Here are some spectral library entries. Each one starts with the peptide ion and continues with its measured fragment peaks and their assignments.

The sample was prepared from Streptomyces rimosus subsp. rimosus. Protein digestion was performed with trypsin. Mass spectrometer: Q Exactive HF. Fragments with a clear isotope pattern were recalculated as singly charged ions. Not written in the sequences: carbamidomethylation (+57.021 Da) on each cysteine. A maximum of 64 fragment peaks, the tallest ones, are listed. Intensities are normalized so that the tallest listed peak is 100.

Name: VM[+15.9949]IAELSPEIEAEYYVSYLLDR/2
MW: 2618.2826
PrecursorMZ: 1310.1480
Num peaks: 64
185.129 2 internal-IA
201.088 2 internal-AE
227.104 1 internal-PE
230.085 3
233.132 2 internal-M[+15.9949]I-CO
247.112 20 b2
261.128 4 internal-M[+15.9949]I
290.147 2 y2
314.171 5 internal-IAE
316.133 1
332.165 4 internal-M[+15.9949]IA
360.196 13 b3
383.192 2
401.207 2 internal-AELS
403.234 3 y3
419.194 1
427.260 2
429.222 1
431.234 8 b4
447.184 2
461.207 6 internal-M[+15.9949]IAE
496.278 3 b5-CH4SO
500.255 2
516.317 3 y4
532.279 2 a5
542.266 2 b5-H2O
560.276 10 b5
574.294 3
602.297 1
609.364 2 b6-CH4SO
628.344 1
629.297 3
644.339 1
645.366 3 a6
647.307 3
669.312 1 internal-PEIEAE
673.361 3 b6
679.380 2 y5
696.393 3 b7-CH4SO
742.386 2 b7-H2O
760.394 3 b7
766.412 9 y6
865.484 4 y7
880.560 1
1028.545 6 y8
1191.607 8 y9
1320.653 6 y10
1391.688 12 y11
1520.734 16 y12
1633.816 4 y13
1634.798 4
1685.810 1
1762.852 4 y14
1841.898 3 y15-H2O
1859.912 100 y15
1928.935 3 y16-H2O
1946.947 43 y16
1948.930 10
2060.044 8 y17
2061.003 4
2172.049 1 y18-NH3
2189.070 10 y18
2260.113 7 y19
2373.191 3 y20
Reliability: 99%

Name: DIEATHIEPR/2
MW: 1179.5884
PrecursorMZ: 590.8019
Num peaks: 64
84.045 4 immonium E-H2O
84.082 32
86.097 100 immonium L/I
102.056 15 immonium E
110.072 21 immonium H
112.087 4 immonium R-NH3
129.103 36
130.087 6
136.076 5
147.113 14
171.150 4
175.120 31 y1
186.125 3
187.072 5
187.108 4
191.092 6
197.129 4
201.124 95 a2
204.135 21
215.140 64 internal-IE-CO
229.119 34 b2
230.114 7
239.115 3 internal-TH
243.135 24 internal-IE
255.145 4 y2-NH3
262.152 39
272.173 83 y2
284.088 4
303.204 12
358.164 19 b3
376.708 6 y6++
377.175 6
401.216 13 y3
429.201 4 b4
466.267 8
514.301 24 y4
552.279 4
573.329 11
581.295 8
584.197 4
639.315 5 a6
651.360 51 y5
658.327 4
667.309 6 b6
694.405 6
695.325 5
752.406 32 y6
766.376 10
780.387 3 b7
806.438 7
823.444 48 y7
881.411 7
909.440 6 b8
922.484 4
934.470 8 y8-H2O
934.479 13
938.429 48
952.488 59 y8
1051.565 8
1065.576 6 y9
1067.464 12
1115.602 23
1162.601 9
1180.604 86 precursor
Reliability: 99%

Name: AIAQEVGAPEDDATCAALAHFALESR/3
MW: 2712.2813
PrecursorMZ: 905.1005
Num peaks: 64
186.088 5
200.104 13 internal-AQ
213.160 8
227.103 8 internal-PE
256.166 5 b3
258.109 8 internal-QE
262.152 11 y2
284.126 5
285.157 6
302.173 9
311.173 7
329.147 12 internal-AQE
342.131 6 internal-PED
343.163 5
357.177 4 internal-QEV
359.195 5
369.215 5
391.195 6 y3
397.214 7
428.215 4 internal-AQEV
442.231 5 internal-IAQE
457.157 8 internal-PEDD
504.278 4 y4
513.267 9 b5
528.195 5 internal-PEDDA
570.363 19
575.318 15 y5
583.289 5
722.385 16 y6
859.445 28 y7
930.485 26 y8
944.471 50
1043.569 11 y9
1044.589 6
1071.514 9
1109.662 23
1114.603 12 y10
1115.627 7
1130.552 23
1185.639 16 y11
1240.702 5
1300.655 10
1345.674 22 y12
1369.748 7
1446.723 19 y13
1517.759 15 y14
1526.757 22
1597.793 9
1632.785 12 y15
1747.806 7 y16
1747.819 5
1808.951 32
1876.875 4
1955.902 11 y18-H2O
1973.910 100 y18
1973.925 5
2044.945 14 y19
2065.911 10
2075.058 8
2101.966 35 y20
2177.994 5
2201.039 16 y21
2311.060 6
2330.105 4
Reliability: 99%